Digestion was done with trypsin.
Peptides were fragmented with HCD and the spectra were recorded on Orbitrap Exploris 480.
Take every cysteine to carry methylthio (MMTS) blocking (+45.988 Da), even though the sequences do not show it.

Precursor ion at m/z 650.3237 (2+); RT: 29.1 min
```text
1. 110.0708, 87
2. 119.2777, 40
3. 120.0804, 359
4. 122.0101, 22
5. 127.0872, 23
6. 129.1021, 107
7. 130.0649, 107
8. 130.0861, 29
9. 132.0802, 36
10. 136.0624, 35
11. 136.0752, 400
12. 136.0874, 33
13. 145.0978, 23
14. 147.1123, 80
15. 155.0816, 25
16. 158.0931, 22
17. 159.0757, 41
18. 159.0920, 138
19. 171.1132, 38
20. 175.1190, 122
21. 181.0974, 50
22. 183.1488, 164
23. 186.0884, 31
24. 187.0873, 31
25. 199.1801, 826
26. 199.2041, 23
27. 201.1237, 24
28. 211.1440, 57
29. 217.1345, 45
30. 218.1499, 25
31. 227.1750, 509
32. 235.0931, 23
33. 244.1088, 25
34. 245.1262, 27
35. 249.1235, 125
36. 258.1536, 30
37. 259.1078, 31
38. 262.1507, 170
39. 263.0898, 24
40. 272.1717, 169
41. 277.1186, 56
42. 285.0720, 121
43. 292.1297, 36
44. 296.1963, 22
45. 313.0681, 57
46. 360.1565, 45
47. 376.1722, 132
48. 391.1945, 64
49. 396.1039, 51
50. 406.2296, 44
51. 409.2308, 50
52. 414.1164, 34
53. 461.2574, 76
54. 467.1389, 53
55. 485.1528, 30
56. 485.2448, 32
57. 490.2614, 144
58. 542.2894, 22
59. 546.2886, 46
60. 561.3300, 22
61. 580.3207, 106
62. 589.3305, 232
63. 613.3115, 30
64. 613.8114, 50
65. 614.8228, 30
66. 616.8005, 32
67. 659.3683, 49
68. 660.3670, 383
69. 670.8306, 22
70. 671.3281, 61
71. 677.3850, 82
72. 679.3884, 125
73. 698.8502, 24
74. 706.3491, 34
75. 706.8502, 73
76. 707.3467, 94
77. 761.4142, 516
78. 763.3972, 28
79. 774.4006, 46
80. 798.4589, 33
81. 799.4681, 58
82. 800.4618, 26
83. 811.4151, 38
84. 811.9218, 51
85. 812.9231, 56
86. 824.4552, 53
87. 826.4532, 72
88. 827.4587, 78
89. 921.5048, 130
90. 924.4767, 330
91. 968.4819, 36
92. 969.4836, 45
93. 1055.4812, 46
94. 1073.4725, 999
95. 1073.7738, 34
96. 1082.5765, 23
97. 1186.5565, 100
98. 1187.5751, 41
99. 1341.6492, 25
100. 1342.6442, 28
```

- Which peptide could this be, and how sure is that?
  LLCYTAVVESR (confidence 0.99)

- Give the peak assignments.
  136.08 [Imm-Y], 158.09 [y1-NH3], 171.11 [int(AV)], 175.12 [y1], 199.18 [a2], 227.18 [b2], 235.09 [int(LC-CO)], 245.13 [y2-NH3], 262.15 [y2], 263.09 [int(LC)], 285.07 [int(CY-CO)], 313.07 [int(CY)], 376.17 [b3], 391.19 [y3], 396.10 [int(CYT-H2O)], 414.12 [int(CYT)], 485.15 [int(CYTA)], 490.26 [y4], 589.33 [y5], 660.37 [y6], 761.41 [y7], 924.48 [y8], 1073.47 [y9], 1186.56 [y10]

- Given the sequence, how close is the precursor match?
  The theoretical m/z is 650.3254, which gives an error of -2.6 ppm.